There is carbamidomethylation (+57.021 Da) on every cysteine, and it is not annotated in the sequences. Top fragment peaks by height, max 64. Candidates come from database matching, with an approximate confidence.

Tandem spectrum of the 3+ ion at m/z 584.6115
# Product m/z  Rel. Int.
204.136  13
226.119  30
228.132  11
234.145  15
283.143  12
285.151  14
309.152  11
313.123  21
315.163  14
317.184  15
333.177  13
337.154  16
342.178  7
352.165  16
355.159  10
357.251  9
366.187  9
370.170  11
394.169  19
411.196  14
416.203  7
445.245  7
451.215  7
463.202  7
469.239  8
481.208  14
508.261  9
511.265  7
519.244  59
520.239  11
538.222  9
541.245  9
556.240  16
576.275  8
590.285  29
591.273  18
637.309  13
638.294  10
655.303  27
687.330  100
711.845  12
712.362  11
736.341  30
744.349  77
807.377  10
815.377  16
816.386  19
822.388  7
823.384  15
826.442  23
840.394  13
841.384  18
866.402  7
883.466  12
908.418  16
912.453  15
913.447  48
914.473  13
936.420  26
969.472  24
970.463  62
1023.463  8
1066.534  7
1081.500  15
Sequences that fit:
1. GESGPAGVQGPAGPAGEEGK (prob. 99%)
Elemental formula: C72H114N22O29 | Monoisotopic mass: 1750.8122 Da | Explained intensity: 44% | Backbone bonds with an ion: 11 of 19 | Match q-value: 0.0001
Peak labels: 204.136 (y2), 226.119 (internal GPA), 283.143 (internal QGP), 315.163 (y3-18), 333.177 (y3), 342.178 (internal GVQG), 481.208 (b6-18), 519.244 (y5), 538.222 (b7-18), 556.240 (b7), 590.285 (y6), 637.309 (b8-18), 655.303 (b8), 687.330 (y7), 744.349 (y8), 815.377 (y9), 822.388 (b10-18), 840.394 (b10), 912.453 (y10), 969.472 (y11)

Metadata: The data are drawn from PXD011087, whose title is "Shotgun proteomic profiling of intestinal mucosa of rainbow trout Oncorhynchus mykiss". Taxon: Oncorhynchus mykiss. Sample conditions: material: posterior intestinal mucosa; treatment: mock exposure (sterile tryptic soya broth); time: 3 days post exposure; extract: FASP tryptic digest. Proteins were digested with trypsin. Analysis was carried out on TripleTOF 5600.